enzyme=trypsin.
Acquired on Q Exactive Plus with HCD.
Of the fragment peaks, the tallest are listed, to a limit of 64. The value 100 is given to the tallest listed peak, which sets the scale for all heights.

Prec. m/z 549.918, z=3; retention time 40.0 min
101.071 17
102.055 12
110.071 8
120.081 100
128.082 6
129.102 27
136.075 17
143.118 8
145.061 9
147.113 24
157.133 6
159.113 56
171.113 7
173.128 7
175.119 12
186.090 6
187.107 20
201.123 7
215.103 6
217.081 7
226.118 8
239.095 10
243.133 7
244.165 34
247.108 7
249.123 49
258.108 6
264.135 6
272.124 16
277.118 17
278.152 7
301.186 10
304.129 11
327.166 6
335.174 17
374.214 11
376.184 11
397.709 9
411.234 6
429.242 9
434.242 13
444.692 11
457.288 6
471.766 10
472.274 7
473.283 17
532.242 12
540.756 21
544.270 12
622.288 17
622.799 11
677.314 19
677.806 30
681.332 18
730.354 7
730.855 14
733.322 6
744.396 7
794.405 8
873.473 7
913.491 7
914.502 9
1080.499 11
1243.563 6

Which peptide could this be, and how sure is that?
1) FEQYGNDLHDQGPK: high

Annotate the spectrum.
immonium F = 120.081, a2 = 249.123, y2 = 244.165, y12-NH3(2+) = 677.806, y1-H2O = 129.102, y1 = 147.113, y10(2+) = 540.756, y12-H2O(2+) = 677.314, y6 = 681.332, b2 = 277.118, immonium Q = 101.071, y11(2+) = 622.288, immonium Y = 136.075, y10-NH3(2+) = 532.242, immonium E = 102.055, y5 = 544.270, y10 = 1080.499, y3 = 301.186, y7(2+) = 397.709, y4 = 429.242, immonium H = 110.071, y7 = 794.405, EQ internal = 258.108, y4-H2O = 411.234, y11 = 1243.563